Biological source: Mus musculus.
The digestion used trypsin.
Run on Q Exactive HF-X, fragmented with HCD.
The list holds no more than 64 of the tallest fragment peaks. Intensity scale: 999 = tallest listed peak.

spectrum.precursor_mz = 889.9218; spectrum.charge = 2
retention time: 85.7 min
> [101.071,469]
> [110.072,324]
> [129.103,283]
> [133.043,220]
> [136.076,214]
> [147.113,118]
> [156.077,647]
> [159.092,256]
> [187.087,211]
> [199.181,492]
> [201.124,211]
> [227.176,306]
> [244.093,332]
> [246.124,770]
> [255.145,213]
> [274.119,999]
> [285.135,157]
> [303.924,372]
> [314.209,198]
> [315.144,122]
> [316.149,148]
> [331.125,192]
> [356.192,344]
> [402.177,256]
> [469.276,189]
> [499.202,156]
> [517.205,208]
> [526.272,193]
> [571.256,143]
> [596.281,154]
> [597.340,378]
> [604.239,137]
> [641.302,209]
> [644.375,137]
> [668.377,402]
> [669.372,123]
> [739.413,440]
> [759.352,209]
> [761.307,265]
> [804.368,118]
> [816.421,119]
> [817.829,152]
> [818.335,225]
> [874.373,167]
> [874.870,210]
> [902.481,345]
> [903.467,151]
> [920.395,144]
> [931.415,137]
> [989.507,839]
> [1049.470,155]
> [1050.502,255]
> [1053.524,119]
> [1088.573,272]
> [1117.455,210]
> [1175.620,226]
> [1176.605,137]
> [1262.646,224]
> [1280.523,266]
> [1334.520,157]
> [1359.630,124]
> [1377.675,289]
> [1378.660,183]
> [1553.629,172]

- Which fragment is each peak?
  156.077 is y1 +H, 255.145 is y2 +V, 356.192 is y3 +T, 469.276 is y4 +L, 597.340 is y6 +GA, 668.377 is y7 +A, 739.413 is y8 +A, 902.481 is y9 +Y, 989.507 is y10 +S, 1088.573 is y11 +V, 1175.620 is y12 +S, 1262.646 is y13 +S, 1377.675 is y14 +D, 274.119 is b2 +SW, 402.177 is b3 +Q, 517.205 is b4 +D, 604.239 is b5 +S, 1359.630 is y14-18, 499.202 is b4-18, 246.124 is a2, 201.124 is internal TV, 244.093 is internal QD, 314.209 is internal LTV, 315.144 is internal WQ, 331.125 is internal QDS, 101.071 is immonium Q, 110.072 is immonium H, 136.076 is immonium Y, 159.092 is immonium W

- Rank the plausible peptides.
  SWQDSSVSYAAGALTVH (secure, 99%)

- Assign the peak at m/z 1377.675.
  You are looking at y14 at m/z 1377.675, which corresponds to the last 14 residues (DSSVSYAAGALTVH), charge 1+.

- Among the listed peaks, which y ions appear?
  y1, y2, y3, y4, y6, y7, y8, y9, y10, y11, y12, y13 and y14.

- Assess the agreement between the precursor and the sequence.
  The deviation from the calculated m/z of 889.9208 is +1.1 ppm.

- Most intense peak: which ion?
  m/z: 274.119 | Ion: b2 | Description: the first 2 residues (SW), charge 1+